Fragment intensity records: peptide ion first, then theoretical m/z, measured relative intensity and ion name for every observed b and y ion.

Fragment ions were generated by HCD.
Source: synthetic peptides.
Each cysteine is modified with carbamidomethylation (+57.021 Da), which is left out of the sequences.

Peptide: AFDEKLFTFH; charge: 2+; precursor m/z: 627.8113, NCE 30
156.0768 100 y1
219.1128 22 b2
303.1452 19 y2
334.1397 26 b3
404.1928 17 y3
461.2451 9 y7^2
463.1823 9 b4
518.7585 37 y8^2
551.2612 25 y4
592.2928 33 y9^2
664.3453 34 y5
704.3614 18 b6
792.4403 29 y6
851.4298 9 b7
921.4828 14 y7
952.4775 14 b8
1036.5098 39 y8
1099.5459 19 b9

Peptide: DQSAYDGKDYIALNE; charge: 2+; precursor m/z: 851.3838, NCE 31
148.0604 10 y1
244.0928 82 b2
262.1034 100 y2
331.1248 23 b3
375.1874 15 y3
402.1619 15 b4
446.2245 11 y4
565.2253 6 b5
572.2331 7 b10^2
628.7751 4 b11^2
650.8064 5 y11^2
680.2522 3 b6
865.3687 5 b8
980.3956 13 b9
1022.5153 5 y9
1137.5422 5 y10
1143.4589 34 b10
1256.5430 15 b11
1300.6056 8 y11
1327.5801 19 b12
1371.6427 4 y12
1440.6642 7 b13
1458.6747 5 y13

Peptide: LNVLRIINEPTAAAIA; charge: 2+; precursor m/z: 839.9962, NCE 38
203.1390 16 y2
228.1343 40 b2
327.2027 18 b3
440.2867 2 b4
468.8031 7 b8^2
533.3244 19 b9^2
581.8508 7 b10^2
596.3879 20 b5
614.3508 3 y7
632.3746 9 b11^2
667.8932 5 b12^2
703.4117 2 b13^2
709.4719 18 b6
822.5560 36 b7
936.5989 34 b8
1065.6415 100 b9
1263.7419 5 b11
1334.7791 5 b12
1352.7897 1 y13
1405.8162 6 b13
1476.8533 12 b14